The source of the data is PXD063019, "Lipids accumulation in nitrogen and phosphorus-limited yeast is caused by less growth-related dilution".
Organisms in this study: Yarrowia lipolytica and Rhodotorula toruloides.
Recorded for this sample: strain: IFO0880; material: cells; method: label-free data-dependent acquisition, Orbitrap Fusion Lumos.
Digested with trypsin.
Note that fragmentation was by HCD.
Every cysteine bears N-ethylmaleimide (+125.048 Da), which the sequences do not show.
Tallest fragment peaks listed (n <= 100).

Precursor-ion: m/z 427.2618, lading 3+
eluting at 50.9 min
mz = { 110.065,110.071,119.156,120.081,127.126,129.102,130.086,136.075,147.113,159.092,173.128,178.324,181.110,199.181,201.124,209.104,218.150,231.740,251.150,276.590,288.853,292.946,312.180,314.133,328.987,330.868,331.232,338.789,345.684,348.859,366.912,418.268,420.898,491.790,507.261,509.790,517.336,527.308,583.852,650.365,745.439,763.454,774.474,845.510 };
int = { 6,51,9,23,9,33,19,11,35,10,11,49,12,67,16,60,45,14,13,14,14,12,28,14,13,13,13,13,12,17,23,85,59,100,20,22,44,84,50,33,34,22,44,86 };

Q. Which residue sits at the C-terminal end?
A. Lysine, i.e. K.

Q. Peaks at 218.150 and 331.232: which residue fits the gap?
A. It works out to 113.082, which fits leucine or isoleucine (L/I) (residue mass 113.084).

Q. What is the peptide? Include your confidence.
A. LIAHAGSLVSLAK (99%)

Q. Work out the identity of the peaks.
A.
* 110.07 = imm H
* 129.10 = y1-H2O
* 130.09 = y1-NH3
* 147.11 = y1
* 181.11 = internal-AH-CO
* 199.18 = a2
* 201.12 = y2-NH3
* 209.10 = internal-AH
* 218.15 = y2
* 331.23 = y3
* 418.27 = y4
* 491.79 = y10++
* 517.34 = y5
* 527.31 = y11++
* 583.85 = y12++
* 650.37 = b7
* 745.44 = b8-H2O
* 763.45 = b8
* 774.47 = y8
* 845.51 = y9

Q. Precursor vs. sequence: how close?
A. The calculated m/z is 427.2626, so the error is -1.9 ppm.